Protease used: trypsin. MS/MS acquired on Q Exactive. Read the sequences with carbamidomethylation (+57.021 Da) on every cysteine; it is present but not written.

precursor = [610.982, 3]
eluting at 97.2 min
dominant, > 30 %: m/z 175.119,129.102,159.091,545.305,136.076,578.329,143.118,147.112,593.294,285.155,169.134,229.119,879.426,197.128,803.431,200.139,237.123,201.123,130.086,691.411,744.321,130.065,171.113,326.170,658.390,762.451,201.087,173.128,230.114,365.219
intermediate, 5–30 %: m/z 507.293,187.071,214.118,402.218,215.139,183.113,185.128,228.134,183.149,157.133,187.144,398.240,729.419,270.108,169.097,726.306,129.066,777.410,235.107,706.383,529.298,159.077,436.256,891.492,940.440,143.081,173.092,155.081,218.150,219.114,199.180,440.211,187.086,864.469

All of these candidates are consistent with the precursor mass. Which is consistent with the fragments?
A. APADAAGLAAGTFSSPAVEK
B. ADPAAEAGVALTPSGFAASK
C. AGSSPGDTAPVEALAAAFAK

Result: C, AGSSPGDTAPVEALAAAFAK. The b and y ion matches total 2 for A, 2 for B and 13 for C.

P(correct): 0.99
Identified fragments: 129.07 b2 | 129.10 y1-18 | 130.09 y1-17 | 147.11 y1 | 183.11 y3^2+ | 200.14 y2-18 | 201.12 y2-17 | 214.12 int AAA | 218.15 y2 | 270.11 int PGD | 326.17 int PVE | 365.22 y3 | 436.26 y4 | 507.29 y5 | 578.33 y6 | 691.41 y7 | 726.31 b9-18 | 744.32 b9 | 762.45 y8 | 891.49 y9 | 940.44 b11